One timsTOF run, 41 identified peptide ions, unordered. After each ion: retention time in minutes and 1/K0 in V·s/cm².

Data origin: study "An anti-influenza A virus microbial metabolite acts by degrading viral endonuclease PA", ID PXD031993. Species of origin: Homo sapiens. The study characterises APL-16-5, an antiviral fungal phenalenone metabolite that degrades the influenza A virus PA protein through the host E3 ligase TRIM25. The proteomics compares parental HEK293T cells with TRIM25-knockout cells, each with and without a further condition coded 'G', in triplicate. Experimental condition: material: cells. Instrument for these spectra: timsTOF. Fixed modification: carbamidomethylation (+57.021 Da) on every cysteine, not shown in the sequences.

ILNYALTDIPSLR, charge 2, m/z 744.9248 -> 1/K0 1.065, RT 69.4 min
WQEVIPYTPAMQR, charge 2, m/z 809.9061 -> 1/K0 1.066, RT 55.6 min
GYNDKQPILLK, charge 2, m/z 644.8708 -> 1/K0 0.956, RT 25.7 min
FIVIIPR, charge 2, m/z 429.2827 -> 1/K0 0.795, RT 58.3 min
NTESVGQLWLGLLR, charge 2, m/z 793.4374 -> 1/K0 1.044, RT 84.5 min
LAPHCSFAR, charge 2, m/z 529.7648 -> 1/K0 0.885, RT 10.7 min
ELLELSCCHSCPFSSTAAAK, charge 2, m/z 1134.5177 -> 1/K0 1.241, RT 44.6 min
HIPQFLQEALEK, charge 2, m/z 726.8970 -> 1/K0 1.022, RT 56.2 min
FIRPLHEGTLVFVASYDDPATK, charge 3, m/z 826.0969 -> 1/K0 0.982, RT 55.4 min
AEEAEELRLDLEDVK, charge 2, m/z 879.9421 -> 1/K0 1.153, RT 49.3 min
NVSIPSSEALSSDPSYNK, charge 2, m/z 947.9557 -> 1/K0 1.157, RT 38.1 min
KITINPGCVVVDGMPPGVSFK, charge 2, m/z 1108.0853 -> 1/K0 1.267, RT 64.9 min
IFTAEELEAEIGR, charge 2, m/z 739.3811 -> 1/K0 1.009, RT 65.0 min
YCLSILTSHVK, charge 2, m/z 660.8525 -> 1/K0 1.024, RT 44.1 min
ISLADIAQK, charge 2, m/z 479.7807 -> 1/K0 0.838, RT 40.8 min
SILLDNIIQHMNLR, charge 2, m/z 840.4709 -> 1/K0 1.100, RT 78.7 min
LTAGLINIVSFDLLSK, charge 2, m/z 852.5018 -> 1/K0 1.106, RT 88.8 min
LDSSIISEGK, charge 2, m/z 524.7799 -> 1/K0 0.859, RT 26.1 min
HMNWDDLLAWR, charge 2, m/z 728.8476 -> 1/K0 1.002, RT 71.6 min
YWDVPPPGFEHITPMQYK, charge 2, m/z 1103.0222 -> 1/K0 1.232, RT 64.4 min
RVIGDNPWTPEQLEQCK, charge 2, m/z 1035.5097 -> 1/K0 1.175, RT 42.9 min
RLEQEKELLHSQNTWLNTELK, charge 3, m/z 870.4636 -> 1/K0 1.002, RT 43.3 min
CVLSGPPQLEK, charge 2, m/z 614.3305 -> 1/K0 0.941, RT 34.8 min
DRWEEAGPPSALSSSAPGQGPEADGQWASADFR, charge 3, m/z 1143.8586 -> 1/K0 1.085, RT 56.8 min
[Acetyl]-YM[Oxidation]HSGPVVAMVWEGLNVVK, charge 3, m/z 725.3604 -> 1/K0 0.876, RT 74.2 min
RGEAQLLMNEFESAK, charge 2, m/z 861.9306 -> 1/K0 1.113, RT 51.2 min
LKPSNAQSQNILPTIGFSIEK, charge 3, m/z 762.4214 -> 1/K0 0.930, RT 60.9 min
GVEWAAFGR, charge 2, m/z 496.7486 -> 1/K0 0.831, RT 46.8 min
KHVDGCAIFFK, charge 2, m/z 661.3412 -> 1/K0 0.987, RT 26.1 min
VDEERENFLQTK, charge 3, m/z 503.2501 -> 1/K0 0.797, RT 21.9 min
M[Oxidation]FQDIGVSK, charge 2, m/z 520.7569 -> 1/K0 0.857, RT 23.2 min
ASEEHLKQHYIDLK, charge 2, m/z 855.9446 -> 1/K0 1.119, RT 16.5 min
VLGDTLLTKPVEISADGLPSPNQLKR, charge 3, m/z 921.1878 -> 1/K0 1.160, RT 63.0 min
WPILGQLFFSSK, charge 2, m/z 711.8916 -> 1/K0 0.984, RT 85.8 min
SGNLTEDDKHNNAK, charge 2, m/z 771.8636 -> 1/K0 1.036, RT 6.3 min
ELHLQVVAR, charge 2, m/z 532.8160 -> 1/K0 0.897, RT 28.5 min
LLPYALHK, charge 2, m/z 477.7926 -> 1/K0 0.860, RT 28.5 min
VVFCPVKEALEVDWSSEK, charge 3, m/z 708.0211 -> 1/K0 0.963, RT 64.5 min
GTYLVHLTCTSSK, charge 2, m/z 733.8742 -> 1/K0 1.060, RT 27.9 min
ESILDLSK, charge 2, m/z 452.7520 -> 1/K0 0.838, RT 40.5 min
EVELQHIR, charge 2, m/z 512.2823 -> 1/K0 0.867, RT 16.0 min